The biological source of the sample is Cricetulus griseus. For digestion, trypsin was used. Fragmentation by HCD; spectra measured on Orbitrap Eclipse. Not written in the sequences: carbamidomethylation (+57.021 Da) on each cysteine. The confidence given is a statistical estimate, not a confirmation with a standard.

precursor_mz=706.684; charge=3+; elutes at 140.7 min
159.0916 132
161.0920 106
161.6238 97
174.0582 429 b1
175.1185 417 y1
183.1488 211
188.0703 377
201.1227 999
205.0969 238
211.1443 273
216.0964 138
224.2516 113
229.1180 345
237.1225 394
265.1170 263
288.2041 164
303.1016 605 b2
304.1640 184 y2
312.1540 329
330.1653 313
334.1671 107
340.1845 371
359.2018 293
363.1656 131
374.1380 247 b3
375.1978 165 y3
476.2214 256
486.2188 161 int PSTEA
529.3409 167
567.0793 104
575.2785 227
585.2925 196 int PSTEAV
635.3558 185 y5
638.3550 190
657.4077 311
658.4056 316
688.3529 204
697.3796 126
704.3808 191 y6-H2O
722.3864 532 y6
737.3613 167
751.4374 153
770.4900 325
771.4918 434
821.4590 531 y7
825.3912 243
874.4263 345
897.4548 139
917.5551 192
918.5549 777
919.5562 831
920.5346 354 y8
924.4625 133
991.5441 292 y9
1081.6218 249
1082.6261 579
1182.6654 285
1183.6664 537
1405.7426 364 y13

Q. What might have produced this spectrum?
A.
* (ac)-MEAPLEPSTEAVVSFLAER (almost certain, 99%)
Probably co-isolated: DITYFIQQLLR [z=2] - b2 229.12, y2 288.20, b3 330.17, y5 657.41, y6 770.49, y7 917.56